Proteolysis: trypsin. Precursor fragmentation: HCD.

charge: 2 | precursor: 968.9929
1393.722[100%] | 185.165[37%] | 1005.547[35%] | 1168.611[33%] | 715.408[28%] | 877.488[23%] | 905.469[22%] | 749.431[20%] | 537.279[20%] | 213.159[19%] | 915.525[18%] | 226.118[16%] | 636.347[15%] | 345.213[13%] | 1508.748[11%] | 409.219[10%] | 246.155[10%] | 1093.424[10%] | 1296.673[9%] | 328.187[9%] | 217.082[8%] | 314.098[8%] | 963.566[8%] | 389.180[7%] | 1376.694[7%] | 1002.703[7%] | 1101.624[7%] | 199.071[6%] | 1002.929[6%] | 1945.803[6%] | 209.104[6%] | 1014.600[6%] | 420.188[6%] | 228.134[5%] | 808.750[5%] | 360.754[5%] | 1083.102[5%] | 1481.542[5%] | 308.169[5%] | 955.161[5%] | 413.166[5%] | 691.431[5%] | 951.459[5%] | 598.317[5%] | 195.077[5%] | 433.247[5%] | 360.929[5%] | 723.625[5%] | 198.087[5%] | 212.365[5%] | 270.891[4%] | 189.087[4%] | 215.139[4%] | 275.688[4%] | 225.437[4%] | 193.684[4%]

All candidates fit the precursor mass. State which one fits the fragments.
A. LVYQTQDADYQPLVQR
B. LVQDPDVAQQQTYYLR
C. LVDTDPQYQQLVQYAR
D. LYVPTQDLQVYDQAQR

C, that is, LVDTDPQYQQLVQYAR. Matching the b and y ions to the spectrum gives 1 for A, 1 for B, 13 for C and 0 for D.

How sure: almost certain
Fragment matches: y2+ 246.155 | y3+ 409.219 | y4+ 537.279 | y5+ 636.347 | y6+ 749.431 | y7+ 877.488 | y8+ 1005.547 | y9+ 1168.611 | y10+ 1296.673 | y11+ 1393.722 | y12+ 1508.748 | b2+ 213.159 | b3+ 328.187 | y11-NH3+ 1376.694 | a2+ 185.165 | int DT-CO 189.087 | int DT-H2O 199.071 | int DT 217.082 | int PQ 226.118 | int VQ 228.134 | int PQY 389.180 | int QYQ 420.188
Looks chimeric with: AHVSYM[Oxidation]TDGDFYGSEQSVTVPAATTVR (3+), giving b2+ 209.104 | b3+ 308.169 | y7+ 715.408 | y9+ 915.525 | y10+ 1014.600 | b10+ 1093.424 | y11+ 1101.624